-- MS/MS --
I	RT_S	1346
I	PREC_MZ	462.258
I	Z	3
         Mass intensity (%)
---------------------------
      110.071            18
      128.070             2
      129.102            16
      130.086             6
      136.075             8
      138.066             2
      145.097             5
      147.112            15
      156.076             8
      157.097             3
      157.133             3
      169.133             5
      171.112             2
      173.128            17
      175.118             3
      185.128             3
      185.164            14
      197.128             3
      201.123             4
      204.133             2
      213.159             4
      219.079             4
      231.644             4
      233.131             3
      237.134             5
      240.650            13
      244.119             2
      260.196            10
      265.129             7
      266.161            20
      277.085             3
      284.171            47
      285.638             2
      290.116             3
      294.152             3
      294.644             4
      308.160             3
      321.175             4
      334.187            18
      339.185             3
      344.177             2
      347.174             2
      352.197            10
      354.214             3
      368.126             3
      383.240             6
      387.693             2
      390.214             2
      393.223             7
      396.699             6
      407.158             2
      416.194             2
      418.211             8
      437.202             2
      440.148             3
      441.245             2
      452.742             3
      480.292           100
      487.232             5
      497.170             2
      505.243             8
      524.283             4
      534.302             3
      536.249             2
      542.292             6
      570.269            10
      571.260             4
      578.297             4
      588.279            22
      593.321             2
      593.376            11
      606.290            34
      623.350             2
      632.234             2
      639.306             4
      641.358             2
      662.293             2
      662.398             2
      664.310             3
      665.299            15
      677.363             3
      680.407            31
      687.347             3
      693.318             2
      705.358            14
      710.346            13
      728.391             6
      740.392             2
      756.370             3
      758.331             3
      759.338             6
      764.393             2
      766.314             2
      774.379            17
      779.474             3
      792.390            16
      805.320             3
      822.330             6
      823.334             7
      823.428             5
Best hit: KAM[Oxidation]ASTVSIPVHK
Match probability: 0.50
Other possibilities: KAM[Oxidation]ASTVSLPVHK [0.50]
Neutral mass: 1383.752 Da
Fragment assignments (first sequence): 110.071 (Imm-H); 129.102 (y1-H2O); 130.086 (y1-NH3); 147.112 (y1); 169.133 (int PV-CO); 173.128 (int TV-CO); 197.128 (int PV); 201.123 (int TV); 219.079 (int AM[Oxidation]); 237.134 (int VH); 240.650 (y4²⁺); 244.119 (b5-H2O²⁺); 266.161 (y2-H2O); 284.171 (y2); 290.116 (int AM[Oxidation]A); 294.644 (b6-H2O²⁺); 334.187 (int PVH); 344.177 (b7-H2O²⁺); 347.174 (b3); 354.214 (b4-CH4SO); 383.240 (y3); 387.693 (b8-H2O²⁺); 390.214 (a4); 396.699 (b8²⁺); 407.158 (int M[Oxidation]AST); 418.211 (b4); 441.245 (b5-CH4SO); 480.292 (y4); 487.232 (b5-H2O); 505.243 (b5); 542.292 (b11-H2O²⁺); 578.297 (a6); 588.279 (b6-H2O); 593.321 (y11²⁺); 593.376 (y5); 606.290 (b6); 641.358 (b7-CH4SO); 662.398 (y6-H2O); 677.363 (a7); 680.407 (y6); 687.347 (b7-H2O); 705.358 (b7); 728.391 (b8-CH4SO); 764.393 (a8); 774.379 (b8-H2O); 779.474 (y7); 792.390 (b8)

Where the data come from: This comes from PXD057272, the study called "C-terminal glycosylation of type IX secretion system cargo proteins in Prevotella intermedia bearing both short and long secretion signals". The material is from Prevotella intermedia ATCC 25611 = DSM 20706. Experimental condition: strain: ATCC 25611; medium: brain-heart infusion and tryptic soy broth with hemin, vitamin K and cysteine; time: 24 h growth. Digestion enzyme: trypsin. Source instrument: Orbitrap Fusion Lumos.